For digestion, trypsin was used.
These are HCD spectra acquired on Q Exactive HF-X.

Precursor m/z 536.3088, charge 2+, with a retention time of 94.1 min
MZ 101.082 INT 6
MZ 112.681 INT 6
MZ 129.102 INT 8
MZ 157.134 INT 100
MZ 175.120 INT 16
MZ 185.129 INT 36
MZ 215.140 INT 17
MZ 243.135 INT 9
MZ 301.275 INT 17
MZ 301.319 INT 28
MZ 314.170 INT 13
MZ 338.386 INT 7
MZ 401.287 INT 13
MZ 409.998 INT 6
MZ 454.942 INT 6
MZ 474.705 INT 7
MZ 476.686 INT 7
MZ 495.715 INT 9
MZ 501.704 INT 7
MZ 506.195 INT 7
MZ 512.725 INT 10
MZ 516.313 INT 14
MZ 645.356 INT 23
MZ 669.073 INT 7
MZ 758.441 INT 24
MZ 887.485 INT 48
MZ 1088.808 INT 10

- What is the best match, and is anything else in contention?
  1) AIELEDLLR (firm, 99%)

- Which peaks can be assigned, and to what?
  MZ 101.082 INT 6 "n/a"
MZ 112.681 INT 6 "n/a"
MZ 129.102 INT 8 "n/a"
MZ 157.134 INT 100 "a2+"
MZ 175.120 INT 16 "y1+"
MZ 185.129 INT 36 "b2+"
MZ 215.140 INT 17 "internal-IE-CO"
MZ 243.135 INT 9 "internal-IE"
MZ 301.275 INT 17 "n/a"
MZ 301.319 INT 28 "n/a"
MZ 314.170 INT 13 "b3+"
MZ 338.386 INT 7 "n/a"
MZ 401.287 INT 13 "y3+"
MZ 409.998 INT 6 "n/a"
MZ 454.942 INT 6 "n/a"
MZ 474.705 INT 7 "n/a"
MZ 476.686 INT 7 "n/a"
MZ 495.715 INT 9 "n/a"
MZ 501.704 INT 7 "n/a"
MZ 506.195 INT 7 "n/a"
MZ 512.725 INT 10 "n/a"
MZ 516.313 INT 14 "y4+"
MZ 645.356 INT 23 "y5+"
MZ 669.073 INT 7 "n/a"
MZ 758.441 INT 24 "y6+"
MZ 887.485 INT 48 "y7+"
MZ 1088.808 INT 10 "n/a"

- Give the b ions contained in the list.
  b2 and b3.